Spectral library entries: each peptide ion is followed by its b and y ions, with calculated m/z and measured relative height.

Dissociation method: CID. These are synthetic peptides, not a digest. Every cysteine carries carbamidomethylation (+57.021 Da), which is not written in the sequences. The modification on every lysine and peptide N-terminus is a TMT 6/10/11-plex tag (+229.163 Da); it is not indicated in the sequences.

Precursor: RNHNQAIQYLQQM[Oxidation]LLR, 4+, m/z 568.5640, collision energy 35
677.862[100] b9^2
532.625[82] b11^3
452.244[56] b9^3
734.405[50] b10^2
804.440[48] y6
624.323[47] b13^3
596.331[44] b8^2
662.018[44] b14^3
489.939[43] b10^3
676.381[41] y5
548.323[31] y4
397.890[19] b8^3
475.760[19] b6^2
540.797[17] y8^2
699.712[16] b15^3
798.434[15] b11^2
376.212[12] b4^2
402.723[10] y6^2
459.266[10] y7^2
401.287[9] y3
288.203[8] y2
500.314[6] b2
175.119[5] y1
338.694[5] y5^2
575.311[4] b12^3
604.826[4] y9^2
386.271[3] b1
591.314[3] y14^3
637.373[3] b3
862.463[3] b12^2
917.524[3] y7
317.509[2] b6^3
355.203[2] b7^3
440.241[2] b5^2
629.328[2] y15^3
661.368[2] y10^2
696.887[2] y11^2
751.416[2] b4
992.523[2] b14^2
1080.587[2] y8
935.981[1] b13^2

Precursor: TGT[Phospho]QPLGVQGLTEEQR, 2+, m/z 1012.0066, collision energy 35
1326.701[100] y12
1454.760[56] y13
1116.564[25] y10
964.470[23] b7
832.416[21] y7
960.474[19] y8
662.310[11] y5
907.449[11] b6
1063.539[11] b8
697.312[9] b4
1059.543[9] y9
1191.597[9] b9
432.220[8] y3
303.178[7] y2
1361.703[6] b11
1720.836[6] b14
331.218[5] b1
388.239[5] b2
775.394[5] y6
561.263[4] y4
569.253[4] b3
663.854[3] y12^2
1229.648[3] y11
1591.793[3] b13
1848.894[3] b15
1248.619[2] b10
794.365[1] b5
818.391[1] y14^2
846.901[1] y15^2
1692.795[1] y15

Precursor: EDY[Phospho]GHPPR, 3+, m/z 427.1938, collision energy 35
369.224[100] y3
456.179[88] b5^2
403.671[34] y6^2
474.240[27] b2
175.119[17] y1
774.291[16] b4
272.172[8] y2
563.305[7] y5
185.116[5] y3^2
253.645[5] y4^2
359.213[4] b1
717.269[4] b3
553.231[3] b7^2
461.184[2] y7^2
504.705[2] b6^2
911.350[2] b5
282.156[1] y5^2
506.283[1] y4

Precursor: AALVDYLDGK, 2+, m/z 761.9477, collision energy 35
1090.598[100] b8
433.297[90] y2
699.424[60] b5
824.472[51] y5
485.328[23] b3
939.498[23] y6
1038.567[23] y7
584.397[17] b4
372.244[13] b2
376.276[13] y1
301.207[12] b1
1151.651[12] y8
862.487[11] b6
975.571[10] b7
1222.688[10] y9
661.408[9] y4
548.324[8] y3
1147.620[6] b9
576.329[2] y8^2

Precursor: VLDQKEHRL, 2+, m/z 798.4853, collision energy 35
557.350[100] b3
1039.621[96] y6
732.938[75] b8^2
1171.709[58] b6
425.262[43] y3
520.314[35] y6^2
685.408[27] b4
1154.648[18] y7
1267.732[18] y8
442.323[15] b2
329.239[11] b1
577.828[10] y7^2
554.305[9] y4
654.887[9] b7^2
911.562[9] y5
634.370[5] y8^2
1042.666[5] b5
1308.768[5] b7
277.656[4] y4^2
586.358[4] b6^2
288.203[2] y2

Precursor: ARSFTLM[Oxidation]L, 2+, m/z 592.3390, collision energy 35
526.792[100] b7^2
453.274[39] b6^2
905.541[25] b6
396.732[11] b5^2
279.137[9] y2
457.308[8] b2
792.457[7] b5
544.340[5] b3
691.409[4] b4
301.207[3] b1
346.208[3] b4^2
392.221[3] y3
493.269[2] y4
640.337[2] y5
727.370[2] y6
883.471[2] y7
1052.576[2] b7

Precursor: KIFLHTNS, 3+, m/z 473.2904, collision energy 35
549.365[100] b5^2
458.199[42] y4
424.294[37] b3^2
480.836[33] b4^2
599.889[30] b6^2
321.140[7] y3
220.093[5] y2
587.428[5] b1
286.145[4] y5^2
294.218[4] b1^2
350.760[4] b2^2
416.222[4] y7^2
656.911[4] b7^2
960.665[4] b4
359.680[2] y6^2